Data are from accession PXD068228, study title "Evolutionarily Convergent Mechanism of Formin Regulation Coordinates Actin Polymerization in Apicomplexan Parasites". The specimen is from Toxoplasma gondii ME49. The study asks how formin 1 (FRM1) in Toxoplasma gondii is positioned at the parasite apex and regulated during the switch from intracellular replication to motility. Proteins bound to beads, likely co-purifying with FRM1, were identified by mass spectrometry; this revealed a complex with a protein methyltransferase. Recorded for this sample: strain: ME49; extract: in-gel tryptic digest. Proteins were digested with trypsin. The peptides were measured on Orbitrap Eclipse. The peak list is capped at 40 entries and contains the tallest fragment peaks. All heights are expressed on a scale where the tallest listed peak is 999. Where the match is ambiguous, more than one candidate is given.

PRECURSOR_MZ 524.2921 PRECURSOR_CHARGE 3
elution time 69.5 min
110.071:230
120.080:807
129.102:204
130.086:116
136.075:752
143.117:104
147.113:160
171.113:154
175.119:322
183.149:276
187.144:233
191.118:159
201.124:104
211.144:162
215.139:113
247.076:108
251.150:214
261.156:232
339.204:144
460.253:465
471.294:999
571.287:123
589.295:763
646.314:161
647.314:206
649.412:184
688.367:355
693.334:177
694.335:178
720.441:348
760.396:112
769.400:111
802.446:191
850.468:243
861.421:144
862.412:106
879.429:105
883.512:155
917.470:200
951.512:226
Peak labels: 175.119 -> y1 | 460.253 -> y4 | 589.295 -> y5 | 688.367 -> y6 | 251.150 -> b2 | 649.412 -> b6 | 720.441 -> b7 | 883.512 -> b8 | 571.287 -> y5-H2O | 110.071 -> Imm-H | 136.075 -> Imm-Y
Candidate: LHATLLAYVESPTR, probability 0.99
Modifications: none
Calculated mass: 1569.8515 Da
Error: +1.9 ppm
Protein: Transcription factor/nuclear export subunit 2 (TGME49_270930, S8F4P7)
Location: 523-536
Taxon: Toxoplasma gondii
Order not fixed by the main ion series: L1-H2, A3-L6, S11-T13